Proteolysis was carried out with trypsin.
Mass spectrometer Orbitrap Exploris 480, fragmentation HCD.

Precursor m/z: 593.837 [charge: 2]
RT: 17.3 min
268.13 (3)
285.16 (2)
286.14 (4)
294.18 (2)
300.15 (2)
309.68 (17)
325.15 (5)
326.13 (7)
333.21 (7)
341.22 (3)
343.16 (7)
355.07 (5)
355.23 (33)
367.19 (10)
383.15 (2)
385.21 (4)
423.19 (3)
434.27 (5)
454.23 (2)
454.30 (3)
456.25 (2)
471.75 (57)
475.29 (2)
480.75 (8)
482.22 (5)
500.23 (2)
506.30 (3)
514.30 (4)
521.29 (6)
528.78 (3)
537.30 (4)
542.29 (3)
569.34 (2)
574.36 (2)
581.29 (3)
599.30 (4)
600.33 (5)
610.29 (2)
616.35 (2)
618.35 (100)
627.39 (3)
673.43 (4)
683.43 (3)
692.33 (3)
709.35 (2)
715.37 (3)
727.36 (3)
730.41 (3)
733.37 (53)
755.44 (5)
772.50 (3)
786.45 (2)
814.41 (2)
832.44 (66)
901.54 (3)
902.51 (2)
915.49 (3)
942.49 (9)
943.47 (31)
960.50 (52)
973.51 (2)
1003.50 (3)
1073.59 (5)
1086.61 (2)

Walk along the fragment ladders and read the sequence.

The precursor is at m/z 593.837, its charge is 2+, and its neutral mass is 1185.659 Da.

Starting from water plus a proton (19.018), the y series reads from the C-terminus:
y 333.21: +314.19 = a gap consistent with K + W
y 434.27: +101.06 = T
y 521.29: +87.02 = S
y 618.35: +97.06 = P
y 733.37: +115.02 = D
y 832.44: +99.07 = V
y 960.50: +128.06 = Q
y 1073.59: +113.09 = L/I
Between the last y ion and the whole peptide (MH+): 113.08 = L/I

b series, read from the N-terminus, starting from a proton (1.007):
b 355.23: +354.22 = a gap, not read here
b 454.30: +99.07 = V

Sequence with mass gaps: LLQVDPST(314.19 Da). Mass does not tell L from I, so L stands for either.

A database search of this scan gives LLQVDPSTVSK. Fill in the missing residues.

- VSK: calculated 314.195, observed 314.19
Whole peptide: calculated 1185.661 Da, measured 1185.659.

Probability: 0.99
Peak annotations:
y6²⁺	309.68
y3	333.21
LQV internal	341.22
QVD internal	343.16
b3	355.23
y7²⁺	367.19
PSTV internal	385.21
y4	434.27
b4	454.30
LQVD internal	456.25
y9-H2O²⁺	471.75
y9²⁺	480.75
y5	521.29
y10-NH3²⁺	528.78
y10²⁺	537.30
y6-H2O	600.33
y6	618.35
y7-H2O	715.37
y7	733.37
y8	832.44
y9-H2O	942.49
y9-NH3	943.47
y9	960.50
y10	1073.59
Likely also present: DVAM[+15.9949]QIAAAGPK, charge 2, m/z 594.31; its peaks: b3 286.14, y7 627.39, y8 755.44, y10 973.51